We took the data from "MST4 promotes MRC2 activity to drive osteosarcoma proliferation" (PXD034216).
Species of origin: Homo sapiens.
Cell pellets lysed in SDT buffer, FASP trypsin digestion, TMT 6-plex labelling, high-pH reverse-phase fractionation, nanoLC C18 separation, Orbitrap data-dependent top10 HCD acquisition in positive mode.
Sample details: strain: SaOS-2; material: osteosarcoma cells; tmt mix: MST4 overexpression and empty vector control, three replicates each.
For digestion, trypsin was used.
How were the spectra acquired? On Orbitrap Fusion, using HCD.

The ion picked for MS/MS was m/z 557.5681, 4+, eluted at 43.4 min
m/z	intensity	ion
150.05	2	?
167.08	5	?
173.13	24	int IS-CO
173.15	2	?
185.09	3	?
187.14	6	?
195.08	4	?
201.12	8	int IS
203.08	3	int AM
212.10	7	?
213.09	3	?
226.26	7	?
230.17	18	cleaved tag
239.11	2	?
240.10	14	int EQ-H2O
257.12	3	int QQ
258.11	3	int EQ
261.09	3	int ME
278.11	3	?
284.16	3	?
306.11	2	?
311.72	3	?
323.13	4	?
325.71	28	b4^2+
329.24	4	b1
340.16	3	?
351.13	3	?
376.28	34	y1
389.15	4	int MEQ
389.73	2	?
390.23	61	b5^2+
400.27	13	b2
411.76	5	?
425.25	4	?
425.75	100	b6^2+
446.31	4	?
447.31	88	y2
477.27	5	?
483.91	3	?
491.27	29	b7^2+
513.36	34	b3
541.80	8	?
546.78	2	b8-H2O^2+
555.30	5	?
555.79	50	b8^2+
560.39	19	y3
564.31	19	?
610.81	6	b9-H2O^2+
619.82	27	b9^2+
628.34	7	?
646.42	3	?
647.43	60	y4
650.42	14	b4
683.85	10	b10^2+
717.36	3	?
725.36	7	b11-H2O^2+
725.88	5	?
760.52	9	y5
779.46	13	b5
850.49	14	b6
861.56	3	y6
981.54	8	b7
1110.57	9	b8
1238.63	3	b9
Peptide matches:
1) [TMT6plex]-VAIHEAMEQQTISIAK[TMT6plex] - 0.99
Elemental formula: C92[13C]8H169N23[15N]2O29S
Source protein: DNA replication licensing factor MCM5 (MCM5, P33992)
Location: 456-471
Observed mass: 2226.243 Da